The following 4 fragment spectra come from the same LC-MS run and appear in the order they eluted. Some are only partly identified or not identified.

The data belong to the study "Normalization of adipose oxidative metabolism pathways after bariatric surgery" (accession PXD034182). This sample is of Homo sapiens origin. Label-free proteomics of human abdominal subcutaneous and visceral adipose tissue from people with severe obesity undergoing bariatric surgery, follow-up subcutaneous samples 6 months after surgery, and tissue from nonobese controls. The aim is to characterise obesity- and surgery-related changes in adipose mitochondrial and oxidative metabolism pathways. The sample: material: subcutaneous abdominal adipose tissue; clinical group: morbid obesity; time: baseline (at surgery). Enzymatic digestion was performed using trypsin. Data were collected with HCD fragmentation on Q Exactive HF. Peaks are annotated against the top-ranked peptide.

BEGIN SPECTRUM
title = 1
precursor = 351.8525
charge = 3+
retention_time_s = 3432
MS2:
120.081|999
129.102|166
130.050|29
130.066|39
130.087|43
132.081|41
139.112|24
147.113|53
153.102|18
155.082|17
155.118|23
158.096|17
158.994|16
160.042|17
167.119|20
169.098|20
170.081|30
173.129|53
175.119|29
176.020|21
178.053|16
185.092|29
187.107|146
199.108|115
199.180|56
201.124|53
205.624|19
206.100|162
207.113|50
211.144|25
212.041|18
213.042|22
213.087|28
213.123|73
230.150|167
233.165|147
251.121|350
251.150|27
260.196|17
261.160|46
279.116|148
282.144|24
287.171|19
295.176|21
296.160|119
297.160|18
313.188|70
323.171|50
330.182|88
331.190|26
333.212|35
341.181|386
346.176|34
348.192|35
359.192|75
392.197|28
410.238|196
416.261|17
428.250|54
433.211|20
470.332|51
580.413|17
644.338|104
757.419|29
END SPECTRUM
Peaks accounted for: none
Sequences that fit: no confident match

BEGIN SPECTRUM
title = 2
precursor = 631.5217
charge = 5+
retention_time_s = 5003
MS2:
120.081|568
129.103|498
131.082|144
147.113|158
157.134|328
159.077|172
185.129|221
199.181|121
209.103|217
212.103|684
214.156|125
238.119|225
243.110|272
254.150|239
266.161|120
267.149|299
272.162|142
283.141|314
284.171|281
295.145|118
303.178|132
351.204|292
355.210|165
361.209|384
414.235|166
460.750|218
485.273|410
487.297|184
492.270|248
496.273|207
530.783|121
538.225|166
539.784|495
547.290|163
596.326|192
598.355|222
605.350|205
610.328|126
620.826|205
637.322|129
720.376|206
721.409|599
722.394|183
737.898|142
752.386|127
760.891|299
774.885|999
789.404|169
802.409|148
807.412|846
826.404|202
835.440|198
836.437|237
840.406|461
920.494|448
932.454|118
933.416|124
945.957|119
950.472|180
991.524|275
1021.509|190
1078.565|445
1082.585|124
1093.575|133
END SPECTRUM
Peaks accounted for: none
Sequences that fit: no reliable match
A peptide near this m/z would explain some peaks: FFNQLFSGLDPHALAGR, 3+, precursor 630.66. Ions: 295.145 is b2 | 303.178 is y3 | 487.297 is y5 | 721.409 is y7 | 836.437 is y8 | 1093.575 is y11

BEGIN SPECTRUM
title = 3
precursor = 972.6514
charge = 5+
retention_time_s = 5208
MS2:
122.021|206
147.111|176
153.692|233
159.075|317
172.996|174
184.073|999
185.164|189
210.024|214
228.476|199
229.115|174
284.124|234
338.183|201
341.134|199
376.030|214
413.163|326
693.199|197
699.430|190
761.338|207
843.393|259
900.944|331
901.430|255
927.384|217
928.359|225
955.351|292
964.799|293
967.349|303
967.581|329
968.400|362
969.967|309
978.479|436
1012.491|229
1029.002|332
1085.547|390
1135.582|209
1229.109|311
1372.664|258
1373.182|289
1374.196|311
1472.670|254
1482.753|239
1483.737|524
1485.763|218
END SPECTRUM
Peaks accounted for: none
Sequences that fit: unknown

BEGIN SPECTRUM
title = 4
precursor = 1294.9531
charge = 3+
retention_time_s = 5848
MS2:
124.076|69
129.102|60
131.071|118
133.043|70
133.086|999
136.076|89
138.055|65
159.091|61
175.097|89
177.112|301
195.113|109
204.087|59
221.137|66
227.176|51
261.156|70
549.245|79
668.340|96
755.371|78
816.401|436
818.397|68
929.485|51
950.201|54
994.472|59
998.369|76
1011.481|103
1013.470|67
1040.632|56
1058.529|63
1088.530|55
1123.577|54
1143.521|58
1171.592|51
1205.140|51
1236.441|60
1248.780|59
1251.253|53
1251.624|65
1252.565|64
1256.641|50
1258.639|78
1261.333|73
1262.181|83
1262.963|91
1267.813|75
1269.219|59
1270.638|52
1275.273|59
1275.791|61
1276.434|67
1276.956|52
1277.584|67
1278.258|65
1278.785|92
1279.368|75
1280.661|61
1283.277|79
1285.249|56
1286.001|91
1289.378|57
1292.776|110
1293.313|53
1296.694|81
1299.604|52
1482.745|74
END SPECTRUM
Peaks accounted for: none
Sequences that fit: no confident match